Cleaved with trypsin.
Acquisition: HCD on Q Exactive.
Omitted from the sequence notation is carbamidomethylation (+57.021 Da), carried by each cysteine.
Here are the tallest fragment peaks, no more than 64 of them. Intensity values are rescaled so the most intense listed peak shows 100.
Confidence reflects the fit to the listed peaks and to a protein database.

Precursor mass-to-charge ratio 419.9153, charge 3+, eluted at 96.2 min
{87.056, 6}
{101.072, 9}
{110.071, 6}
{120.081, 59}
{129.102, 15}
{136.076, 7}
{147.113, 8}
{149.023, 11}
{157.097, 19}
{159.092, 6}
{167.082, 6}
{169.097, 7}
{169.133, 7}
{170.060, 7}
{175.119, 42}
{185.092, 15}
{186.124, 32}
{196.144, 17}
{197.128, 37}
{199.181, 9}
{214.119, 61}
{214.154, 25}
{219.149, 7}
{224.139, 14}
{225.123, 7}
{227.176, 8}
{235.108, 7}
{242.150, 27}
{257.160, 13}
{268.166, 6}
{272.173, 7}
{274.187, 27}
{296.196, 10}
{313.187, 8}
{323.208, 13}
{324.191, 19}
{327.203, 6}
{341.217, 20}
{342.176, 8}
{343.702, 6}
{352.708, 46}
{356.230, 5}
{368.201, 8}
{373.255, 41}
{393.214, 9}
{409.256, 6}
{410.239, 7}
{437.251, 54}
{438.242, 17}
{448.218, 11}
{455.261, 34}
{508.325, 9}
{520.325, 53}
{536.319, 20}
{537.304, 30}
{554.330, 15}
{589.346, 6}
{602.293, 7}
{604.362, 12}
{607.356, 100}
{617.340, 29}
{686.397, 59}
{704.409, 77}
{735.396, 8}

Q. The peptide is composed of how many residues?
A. Residues: 11.

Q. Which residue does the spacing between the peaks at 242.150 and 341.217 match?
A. The distance between the peaks is 99.067, which fits the residue mass of valine (V), 99.068.

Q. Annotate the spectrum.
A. y1 +R 175.119, y2 +V 274.187, y3 +V 373.255, y4 +F 520.325, y5 +S 607.356, y6 +P 704.409, y6^2 352.708, b2 +QL 242.150, b3 +V 341.217, b4 +N 455.261, b5 +V 554.330, y2-17 257.160, y3-17 356.230, y5-18 589.346, y6-18 686.397, y6-18^2 343.702, b2-18 224.139, b2-17 225.123, b3-18 323.208, b3-17 324.191, b4-18 437.251, b5-18 536.319, b5-17 537.304, a1 101.072, a2 214.154, internal-PS-28 157.097, internal-PS-18 167.082, internal-VP-28 169.133, internal-PS 185.092, internal-VN-28 186.124, internal-VP 197.128, internal-VN 214.119, internal-SF 235.108, internal-VNV 313.187, internal-LVN 327.203, internal-VNVP 410.239, Imm-N 87.056, Imm-F 120.081

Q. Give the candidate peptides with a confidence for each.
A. QLVNVPSFVVR - very strong

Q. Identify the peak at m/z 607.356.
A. m/z 607.356 is assigned as y5, that is, the last 5 residues (SFVVR), charge 1+.